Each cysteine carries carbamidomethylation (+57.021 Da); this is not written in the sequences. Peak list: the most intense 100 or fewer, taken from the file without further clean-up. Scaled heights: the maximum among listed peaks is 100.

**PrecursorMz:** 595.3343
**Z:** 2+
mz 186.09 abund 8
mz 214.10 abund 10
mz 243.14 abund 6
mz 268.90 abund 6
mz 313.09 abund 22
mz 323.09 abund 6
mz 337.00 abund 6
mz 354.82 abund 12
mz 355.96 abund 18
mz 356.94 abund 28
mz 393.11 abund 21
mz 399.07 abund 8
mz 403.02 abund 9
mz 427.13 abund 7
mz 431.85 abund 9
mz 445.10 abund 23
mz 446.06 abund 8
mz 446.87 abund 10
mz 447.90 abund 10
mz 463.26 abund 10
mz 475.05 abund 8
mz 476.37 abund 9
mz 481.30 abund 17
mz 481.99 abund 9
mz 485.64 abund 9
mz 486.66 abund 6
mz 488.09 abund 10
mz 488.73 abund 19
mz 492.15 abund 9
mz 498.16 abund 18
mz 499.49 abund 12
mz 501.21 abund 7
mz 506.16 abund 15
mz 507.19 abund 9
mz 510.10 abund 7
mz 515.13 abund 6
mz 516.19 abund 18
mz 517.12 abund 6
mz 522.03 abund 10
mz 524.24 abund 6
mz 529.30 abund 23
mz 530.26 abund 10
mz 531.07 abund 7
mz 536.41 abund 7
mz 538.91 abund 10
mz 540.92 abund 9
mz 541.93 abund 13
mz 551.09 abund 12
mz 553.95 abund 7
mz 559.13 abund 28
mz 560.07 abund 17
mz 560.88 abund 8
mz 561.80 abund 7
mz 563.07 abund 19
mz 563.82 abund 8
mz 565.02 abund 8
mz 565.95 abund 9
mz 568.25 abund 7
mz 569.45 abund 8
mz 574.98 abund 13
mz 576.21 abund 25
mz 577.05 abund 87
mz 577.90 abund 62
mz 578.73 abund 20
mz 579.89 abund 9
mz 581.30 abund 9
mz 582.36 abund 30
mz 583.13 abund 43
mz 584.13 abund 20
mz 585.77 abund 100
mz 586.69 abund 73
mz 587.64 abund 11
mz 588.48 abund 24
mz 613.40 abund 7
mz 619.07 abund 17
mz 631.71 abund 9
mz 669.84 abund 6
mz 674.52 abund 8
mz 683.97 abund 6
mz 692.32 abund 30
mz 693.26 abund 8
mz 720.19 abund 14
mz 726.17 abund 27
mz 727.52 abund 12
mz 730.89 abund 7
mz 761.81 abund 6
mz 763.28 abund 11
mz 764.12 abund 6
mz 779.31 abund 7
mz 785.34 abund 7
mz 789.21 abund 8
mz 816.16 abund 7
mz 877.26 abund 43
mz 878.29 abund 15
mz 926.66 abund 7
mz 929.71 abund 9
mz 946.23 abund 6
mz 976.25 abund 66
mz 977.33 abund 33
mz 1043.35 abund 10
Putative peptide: NVVNAVSIM[+15.9949]VK
Confidence in the match: confident, 99%
Bond coverage: 6 of 10 | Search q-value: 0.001 | Observed mass: 1188.654 Da | Residues the ladder does not order: N1-V2, V6-S7, M9-K11
Fragment annotation:
a2 186.09
b2 214.10
b3 313.09
y3 393.11
a4 399.07
b4 427.13
y9 2+ 488.73
b5 498.16
y4 506.16
y5-NH3 576.21
y6 692.32
y6 iso1 693.26
y7 763.28
y7 iso1 764.12
b8-H2O 779.31
y8 877.26
y8 iso1 878.29

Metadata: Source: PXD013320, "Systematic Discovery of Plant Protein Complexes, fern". The sample was sourced from Ceratopteris richardii. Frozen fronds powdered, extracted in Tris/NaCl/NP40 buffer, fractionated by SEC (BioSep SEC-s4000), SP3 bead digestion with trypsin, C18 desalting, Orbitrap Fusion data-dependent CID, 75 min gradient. Conditions of this sample: run type: fraction series; material: frond extract; extract: native extract, size exclusion chromatography. The sample was digested using trypsin. The measurements were made on Orbitrap Fusion. Fragment m/z values are accurate only to about 0.5.